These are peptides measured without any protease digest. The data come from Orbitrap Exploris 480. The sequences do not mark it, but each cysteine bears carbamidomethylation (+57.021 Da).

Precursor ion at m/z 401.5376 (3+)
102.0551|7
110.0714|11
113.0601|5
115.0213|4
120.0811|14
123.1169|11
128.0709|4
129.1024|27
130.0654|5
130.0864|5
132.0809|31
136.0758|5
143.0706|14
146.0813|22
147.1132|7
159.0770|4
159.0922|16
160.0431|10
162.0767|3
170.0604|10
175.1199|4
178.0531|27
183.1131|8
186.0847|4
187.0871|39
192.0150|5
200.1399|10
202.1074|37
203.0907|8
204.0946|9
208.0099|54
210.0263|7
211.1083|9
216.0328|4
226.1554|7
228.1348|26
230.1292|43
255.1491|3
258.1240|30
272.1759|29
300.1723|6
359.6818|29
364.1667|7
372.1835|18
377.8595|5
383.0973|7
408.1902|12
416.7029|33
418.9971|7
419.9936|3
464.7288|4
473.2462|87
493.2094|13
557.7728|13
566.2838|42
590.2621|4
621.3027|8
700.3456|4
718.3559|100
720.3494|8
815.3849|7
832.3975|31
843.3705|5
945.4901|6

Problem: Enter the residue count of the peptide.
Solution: 10 amino acid residues.

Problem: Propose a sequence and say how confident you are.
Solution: AWINPKEGCK
Confidence in the match: 99%

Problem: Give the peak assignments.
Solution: 147.1132 [y1+], 364.1667 [y3+], 493.2094 [y4+], 621.3027 [y5+], 718.3559 [y6+], 359.6818 [y6++], 832.3975 [y7+], 416.7029 [y7++], 945.4901 [y8+], 473.2462 [y8++], 566.2838 [y9++], 377.8595 [y9+++], 258.1240 [b2+], 129.1024 [y1-H2O+], 130.0864 [y1-NH3+], 700.3456 [y6-H2O+], 408.1902 [y7-NH3++], 464.7288 [y8-NH3++], 557.7728 [y9-NH3++], 230.1292 [a2+], 200.1399 [IN-CO internal], 226.1554 [PK internal], 228.1348 [IN internal], 272.1759 [WI-CO internal], 300.1723 [WI internal], 102.0551 [imm E], 159.0922 [imm W]